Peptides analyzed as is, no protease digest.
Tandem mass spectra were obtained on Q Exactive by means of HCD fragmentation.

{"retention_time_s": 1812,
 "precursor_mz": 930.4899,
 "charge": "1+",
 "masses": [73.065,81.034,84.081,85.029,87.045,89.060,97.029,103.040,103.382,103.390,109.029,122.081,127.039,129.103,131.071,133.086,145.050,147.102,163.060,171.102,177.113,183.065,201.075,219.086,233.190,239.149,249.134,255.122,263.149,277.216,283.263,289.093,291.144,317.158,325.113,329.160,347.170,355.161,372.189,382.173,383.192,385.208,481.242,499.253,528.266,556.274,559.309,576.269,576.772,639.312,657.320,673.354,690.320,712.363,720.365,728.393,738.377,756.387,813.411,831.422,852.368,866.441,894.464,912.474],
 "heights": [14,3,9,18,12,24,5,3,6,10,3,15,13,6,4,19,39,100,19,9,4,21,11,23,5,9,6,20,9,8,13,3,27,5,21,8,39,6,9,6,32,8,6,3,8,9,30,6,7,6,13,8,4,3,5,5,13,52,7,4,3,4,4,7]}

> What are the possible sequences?
KENPSTVGV, probability 99%

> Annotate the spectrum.
756.39 b7 | 559.31 y6 | 657.32 b6 | 738.38 b7-18 | 372.19 b3 | 84.08 imm. K-17 | 556.27 b5 | 673.35 y7 | 912.47 precursor-18 | 813.41 b8 | 639.31 b6-18 | 728.39 a7

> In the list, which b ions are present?
b3, b5, b6, b7 and b8.